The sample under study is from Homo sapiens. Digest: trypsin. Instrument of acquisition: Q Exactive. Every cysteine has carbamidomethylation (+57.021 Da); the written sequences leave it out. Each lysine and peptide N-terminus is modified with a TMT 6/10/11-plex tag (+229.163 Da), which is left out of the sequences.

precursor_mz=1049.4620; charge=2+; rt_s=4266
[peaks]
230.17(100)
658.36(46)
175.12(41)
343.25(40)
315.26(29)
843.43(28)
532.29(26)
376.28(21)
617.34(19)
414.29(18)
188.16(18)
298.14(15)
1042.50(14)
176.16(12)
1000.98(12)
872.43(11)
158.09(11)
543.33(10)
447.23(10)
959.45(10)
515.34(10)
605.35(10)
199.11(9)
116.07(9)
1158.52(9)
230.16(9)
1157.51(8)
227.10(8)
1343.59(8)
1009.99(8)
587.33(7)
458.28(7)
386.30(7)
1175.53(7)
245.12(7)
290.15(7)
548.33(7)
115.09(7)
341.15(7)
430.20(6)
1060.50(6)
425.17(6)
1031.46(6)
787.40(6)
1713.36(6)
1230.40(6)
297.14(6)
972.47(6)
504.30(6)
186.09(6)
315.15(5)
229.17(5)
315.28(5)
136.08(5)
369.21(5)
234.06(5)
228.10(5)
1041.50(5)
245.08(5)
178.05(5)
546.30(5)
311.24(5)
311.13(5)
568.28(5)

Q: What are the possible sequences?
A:
1. LAEDEGDS[+79.9663]EPEAVGQSR (prob. 99%)

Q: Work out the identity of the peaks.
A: 175.12 y1 +R, 447.23 y4 +GQS, 546.30 y5 +V, 617.34 y6 +A, 843.43 y8 +PE, 972.47 y9 +E, 343.25 b1 +L, 414.29 b2 +A, 543.33 b3 +E, 658.36 b4 +D, 787.40 b5 +E, 959.45 b7 +GD, 158.09 y1-NH3, 245.12 y2-NH3, 430.20 y4-NH3, 1041.50 y10-H3PO4, 1157.51 b9-H3PO4, 315.26 a1, 386.30 a2, 515.34 a3, 186.09 int(GQ), 199.11 int(EP-CO), 227.10 int(EP), 245.08 int(ED), 298.14 int(PEA), 230.17 whole tag, 1158.52 b9-H3PO4 M+1

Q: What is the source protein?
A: Tyrosine-protein kinase BAZ1B (BAZ1B, Q9UIG0), residues 1461 to 1477.

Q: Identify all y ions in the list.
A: y1, y4, y5, y6, y8 and y9.

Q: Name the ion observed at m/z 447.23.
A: The peak at m/z 447.23 is y4: the last 4 residues (GQSR), charge 1+.